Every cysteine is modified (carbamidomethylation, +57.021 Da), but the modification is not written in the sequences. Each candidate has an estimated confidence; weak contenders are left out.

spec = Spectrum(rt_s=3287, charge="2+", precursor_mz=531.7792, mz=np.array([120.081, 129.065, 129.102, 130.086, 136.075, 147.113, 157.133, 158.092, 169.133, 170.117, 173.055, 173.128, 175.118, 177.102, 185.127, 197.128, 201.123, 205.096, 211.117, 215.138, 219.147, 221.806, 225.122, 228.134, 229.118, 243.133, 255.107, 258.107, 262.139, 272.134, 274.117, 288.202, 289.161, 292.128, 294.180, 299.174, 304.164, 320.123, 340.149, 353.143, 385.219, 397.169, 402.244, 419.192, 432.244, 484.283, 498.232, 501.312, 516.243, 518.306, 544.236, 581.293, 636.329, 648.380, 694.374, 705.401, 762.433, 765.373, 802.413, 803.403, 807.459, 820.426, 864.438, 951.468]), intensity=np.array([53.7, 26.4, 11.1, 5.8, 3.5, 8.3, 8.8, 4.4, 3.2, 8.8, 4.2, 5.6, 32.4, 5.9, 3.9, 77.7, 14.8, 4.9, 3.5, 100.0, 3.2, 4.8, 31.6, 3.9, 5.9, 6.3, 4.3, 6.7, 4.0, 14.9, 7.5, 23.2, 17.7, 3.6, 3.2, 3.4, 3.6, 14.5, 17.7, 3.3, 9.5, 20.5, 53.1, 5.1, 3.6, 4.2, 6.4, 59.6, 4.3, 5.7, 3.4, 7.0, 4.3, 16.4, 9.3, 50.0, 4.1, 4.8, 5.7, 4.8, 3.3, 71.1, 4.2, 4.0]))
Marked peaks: 175.118 is y1, 289.161 is y2, 402.244 is y3, 501.312 is y4, 648.380 is y5, 705.401 is y6, 820.426 is y7, 243.133 is b2, 158.092 is y1-NH3, 272.134 is y2-NH3, 385.219 is y3-NH3, 484.283 is y4-NH3, 802.413 is y7-H2O, 803.403 is y7-NH3, 225.122 is b2-H2O, 340.149 is b3-H2O, 397.169 is b4-H2O, 544.236 is b5-H2O, 215.138 is a2, 173.055 is internal-DG, 177.102 is internal-GF-CO, 201.123 is internal-ID-CO, 205.096 is internal-GF, 228.134 is internal-LN, 229.118 is internal-ID, 304.164 is internal-GFV, 320.123 is internal-DGF, 419.192 is internal-DGFV, 120.081 is Imm-F
Candidate sequences:
* EIDGFVLNR (confidence 99%)
Chemical formula: C47H75N13O15; Calculated mass: 1061.5506 Da; Matched intensity: 68%; Bonds covered: 7 of 8; Protein match: Lambda-crystallin homolog (Cryl1, Q99KP3); Protein positions: 189-197; Taxon: Mus musculus; Precursor neutral mass: 1061.544 Da; Residues the ladder does not order: E1-I2

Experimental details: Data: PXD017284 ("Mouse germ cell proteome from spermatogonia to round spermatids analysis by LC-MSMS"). The sample under study is from Mus musculus. Sample details: material: male germ cells; fraction: fraction 1. For digestion, trypsin was used. Mass spectrometer Q Exactive HF, fragmentation HCD.